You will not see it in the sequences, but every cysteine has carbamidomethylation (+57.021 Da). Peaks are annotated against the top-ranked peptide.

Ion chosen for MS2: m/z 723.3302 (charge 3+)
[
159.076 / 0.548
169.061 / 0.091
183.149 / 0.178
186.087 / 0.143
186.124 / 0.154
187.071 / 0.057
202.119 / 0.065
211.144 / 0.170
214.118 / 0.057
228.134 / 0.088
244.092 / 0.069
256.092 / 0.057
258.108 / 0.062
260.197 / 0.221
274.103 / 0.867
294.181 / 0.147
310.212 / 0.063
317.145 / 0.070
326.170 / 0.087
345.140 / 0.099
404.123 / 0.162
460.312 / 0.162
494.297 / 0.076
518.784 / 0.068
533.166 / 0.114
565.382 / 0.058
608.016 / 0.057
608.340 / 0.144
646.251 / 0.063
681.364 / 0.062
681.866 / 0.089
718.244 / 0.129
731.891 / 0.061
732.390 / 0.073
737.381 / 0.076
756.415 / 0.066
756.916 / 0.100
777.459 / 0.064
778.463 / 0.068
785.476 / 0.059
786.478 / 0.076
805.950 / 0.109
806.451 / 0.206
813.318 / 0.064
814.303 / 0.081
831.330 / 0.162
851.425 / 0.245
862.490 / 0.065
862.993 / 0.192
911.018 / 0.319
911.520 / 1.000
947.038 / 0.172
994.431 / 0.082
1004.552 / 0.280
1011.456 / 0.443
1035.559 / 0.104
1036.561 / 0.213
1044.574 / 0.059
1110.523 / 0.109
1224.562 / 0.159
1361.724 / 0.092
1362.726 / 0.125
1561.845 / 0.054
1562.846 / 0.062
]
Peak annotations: y2 +FK at 294.181 | y4 +SL at 494.297 | y5 +N at 608.340 | y6 +E at 737.381 | y7 +N at 851.425 | y8 +C at 1011.456 | y9 +V at 1110.523 | y10 +N at 1224.562 | b2 +GQ at 186.087 | b6 at 718.244 | b7 +L at 831.330 | y8-NH3 at 994.431 | b2-NH3 at 169.061 | b7-H2O at 813.318 | b7-NH3 at 814.303 | int. QCD at 404.123 | int. CDQE at 533.166
Sequences that fit:
#1 GQCDQELINVCNENSLFK (high)
Modified residues: only the fixed ones | Precursor error: +0.6 ppm | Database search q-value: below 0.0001 | Protein: Clathrin heavy chain (cltca, A0A8P4G7Q3) | Protein positions: 924-941 | Taxon: Dicentrarchus labrax | Observed mass: 2166.969 Da | Residues the ladder does not order: G1-Q2, C3-E6, S15-L16, F17-K18
Probably mixed in: SADAPLVVRPDSGNPLDTVLK (3+, m/z 722.06): b2 at 159.076 | y2 at 260.197 | b3 at 274.103 | b4 at 345.140 | y4 at 460.312 | y7 at 785.476

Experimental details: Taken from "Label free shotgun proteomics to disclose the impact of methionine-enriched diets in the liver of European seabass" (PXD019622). Biological source: Dicentrarchus labrax. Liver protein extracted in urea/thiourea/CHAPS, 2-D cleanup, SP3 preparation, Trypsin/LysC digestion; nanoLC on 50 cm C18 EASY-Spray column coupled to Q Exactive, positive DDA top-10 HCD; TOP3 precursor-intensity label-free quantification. Sample conditions: material: liver; time: 85 days of feeding. Proteins were digested with trypsin. Data acquired on Q Exactive.